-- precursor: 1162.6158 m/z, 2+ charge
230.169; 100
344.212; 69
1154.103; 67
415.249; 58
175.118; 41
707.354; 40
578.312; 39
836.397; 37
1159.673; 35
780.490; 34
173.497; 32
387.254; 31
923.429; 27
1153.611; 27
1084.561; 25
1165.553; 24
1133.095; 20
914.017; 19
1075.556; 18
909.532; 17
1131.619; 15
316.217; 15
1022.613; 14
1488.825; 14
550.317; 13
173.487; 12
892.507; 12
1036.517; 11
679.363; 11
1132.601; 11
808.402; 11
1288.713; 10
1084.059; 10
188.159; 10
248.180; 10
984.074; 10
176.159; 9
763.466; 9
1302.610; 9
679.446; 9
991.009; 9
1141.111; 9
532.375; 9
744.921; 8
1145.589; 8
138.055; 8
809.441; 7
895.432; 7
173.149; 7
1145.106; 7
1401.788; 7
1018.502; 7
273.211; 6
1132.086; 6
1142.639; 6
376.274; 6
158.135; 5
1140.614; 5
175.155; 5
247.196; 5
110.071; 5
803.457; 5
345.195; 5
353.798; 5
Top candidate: (+229.16)-NAYEESLEHLETFK(+229.16)R
Est. probability: 99%
Chemical formula: C98[13C]8H164N24[15N]2O32; Theoretical neutral mass: 2323.2214 Da; Mass error: -1.9 ppm; Matched intensity: 76%; Cleavages seen: 14 of 14; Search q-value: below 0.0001; Measured neutral mass: 2323.217 Da; Residues the ladder does not order: none
What each peak is: 175.118 = y1 +R | 532.375 = y2 +K(+229.16) | 679.446 = y3 +F | 780.490 = y4 +T | 909.532 = y5 +E | 1022.613 = y6 +L | 1159.673 = y7 +H | 1288.713 = y8 +E | 1401.788 = y9 +L | 1488.825 = y10 +S | 744.921 = y10 2+ | 809.441 = y11 2+ +E | 991.009 = y14 2+ +AYE | 344.212 = b1 +(+229.16)-N | 415.249 = b2 +A | 578.312 = b3 +Y | 707.354 = b4 +E | 836.397 = b5 +E | 923.429 = b6 +S | 1036.517 = b7 +L | 1165.553 = b8 +E | 1302.610 = b9 +H | 1075.556 = b14 2+ | 763.466 = y4-NH3 | 892.507 = y5-NH3 | 1142.639 = y7-NH3 | 1018.502 = b7-H2O | 316.217 = a1 | 387.254 = a2 | 550.317 = a3 | 679.363 = a4 | 808.402 = a5 | 895.432 = a6 | 1153.611 = prec-H2O 2+ | 1154.103 = prec-NH3 2+ | 110.071 = immonium H | 230.169 = cleaved tag

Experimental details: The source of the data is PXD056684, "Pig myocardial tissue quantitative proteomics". Origin (species): Sus scrofa domesticus. Sample details: strain: Large White; material: myocardial tissue. Peptides were generated by digestion with trypsin. Mass spectrometer Orbitrap Fusion, fragmentation HCD.